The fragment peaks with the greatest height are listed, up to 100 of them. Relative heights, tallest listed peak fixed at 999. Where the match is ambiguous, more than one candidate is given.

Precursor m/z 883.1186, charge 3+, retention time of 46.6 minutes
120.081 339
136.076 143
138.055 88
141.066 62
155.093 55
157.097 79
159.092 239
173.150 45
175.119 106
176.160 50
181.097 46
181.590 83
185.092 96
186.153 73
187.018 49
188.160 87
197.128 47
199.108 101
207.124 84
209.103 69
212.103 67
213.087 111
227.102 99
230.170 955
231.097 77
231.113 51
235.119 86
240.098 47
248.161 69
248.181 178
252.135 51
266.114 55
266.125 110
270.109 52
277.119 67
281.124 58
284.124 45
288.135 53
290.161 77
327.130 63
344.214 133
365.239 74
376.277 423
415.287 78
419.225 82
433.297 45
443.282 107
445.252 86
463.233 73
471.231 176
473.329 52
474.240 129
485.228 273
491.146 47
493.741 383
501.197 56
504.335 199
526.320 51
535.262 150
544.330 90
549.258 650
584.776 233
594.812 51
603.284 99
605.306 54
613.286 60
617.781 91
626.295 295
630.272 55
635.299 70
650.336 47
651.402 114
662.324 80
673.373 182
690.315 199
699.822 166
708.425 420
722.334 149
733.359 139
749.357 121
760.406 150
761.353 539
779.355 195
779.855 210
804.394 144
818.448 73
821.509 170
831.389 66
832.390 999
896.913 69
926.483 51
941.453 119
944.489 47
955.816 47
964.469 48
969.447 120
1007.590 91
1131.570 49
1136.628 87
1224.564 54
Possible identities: {"(+229.16)-EDESAAHQATEIEWLGFQK(+229.16)": "secure"}
Mods: a TMT 6/10/11-plex tag on the N-terminus and a TMT 6/10/11-plex tag on K19; Formula: C112[13C]8H181N27[15N]2O38; Monoisotopic mass: 2646.3331 Da; Mass error: +0.3 ppm; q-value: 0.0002; Protein's organism: Rattus norvegicus; Precursor neutral mass: 2646.334 Da; Residues the ladder does not order: E1-D2
Interpreted peaks:
376.277 → y1
504.335 → y2
651.402 → y3
708.425 → y4
821.509 → y5
1007.590 → y6
1136.628 → y7
474.240 → b2
603.284 → b3
690.315 → b4
761.353 → b5
832.390 → b6
969.447 → b7
485.228 → b7²⁺
549.258 → b8²⁺
584.776 → b9²⁺
635.299 → b10²⁺
699.822 → b11²⁺
626.295 → b10-H2O²⁺
662.324 → a4
733.359 → a5
804.394 → a6
941.453 → a7
209.103 → internal AH
213.087 → internal TE-H2O
231.097 → internal TE
266.125 → internal HQ
120.081 → imm(F)
159.092 → imm(W)
230.170 → whole tag

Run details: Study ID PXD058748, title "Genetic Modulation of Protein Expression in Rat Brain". Sample organism: Rattus norvegicus. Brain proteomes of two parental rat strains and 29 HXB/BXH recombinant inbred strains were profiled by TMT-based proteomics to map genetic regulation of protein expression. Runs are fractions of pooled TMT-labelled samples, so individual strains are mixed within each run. Conditions of this sample: material: whole brain. Enzymatic digestion was performed using trypsin. Measured on Orbitrap Fusion (HCD).